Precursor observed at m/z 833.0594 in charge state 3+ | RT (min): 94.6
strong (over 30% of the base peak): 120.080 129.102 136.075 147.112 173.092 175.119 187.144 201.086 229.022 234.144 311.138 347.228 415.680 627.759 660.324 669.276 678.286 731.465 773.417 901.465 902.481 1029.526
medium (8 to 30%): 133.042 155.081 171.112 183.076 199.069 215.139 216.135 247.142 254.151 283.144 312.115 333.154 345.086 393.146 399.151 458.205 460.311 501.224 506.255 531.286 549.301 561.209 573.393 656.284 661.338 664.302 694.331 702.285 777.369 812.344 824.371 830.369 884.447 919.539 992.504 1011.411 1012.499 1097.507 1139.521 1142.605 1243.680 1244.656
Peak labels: 175.119: y1 +R | 531.286: y4 +NEL | 660.324: y5 +E | 773.417: y6 +L | 901.465: y7 +Q | 1029.526: y8 +Q | 1142.605: y9 +I | 1243.680: y10 +T | 561.209: b4 | 1011.411: b8 | 627.759: b10++ +QD | 678.286: b11++ +T | 884.447: y7-NH3 | 1012.499: y8-NH3 | 506.255: y8-H2O++ | 656.284: b5-H2O | 830.369: b7-H2O | 415.680: b7-H2O++ | 669.276: b11-H2O++ | 136.075: imm. Y
First choice: H[+57.0215]NHDLSSYQDTIQQLENELR (unlikely, 25%); HNH[+57.0215]DLSSYQDTIQQLENELR (unlikely, 25%); [+57.0215]-HNHDLSSYQDTIQQLENELR (unlikely, 10%); HNHD[+57.0215]LSSYQDTIQQLENELR (unlikely, 10%)
The fragments leave the site open.

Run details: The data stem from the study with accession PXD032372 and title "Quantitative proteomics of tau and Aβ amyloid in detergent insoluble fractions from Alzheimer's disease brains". The biological material was derived from Homo sapiens. Sample conditions: material: frontal cortex; clinical group: Alzheimer's disease. Digested with trypsin. MS2 spectra: HCD, acquired on Orbitrap Eclipse.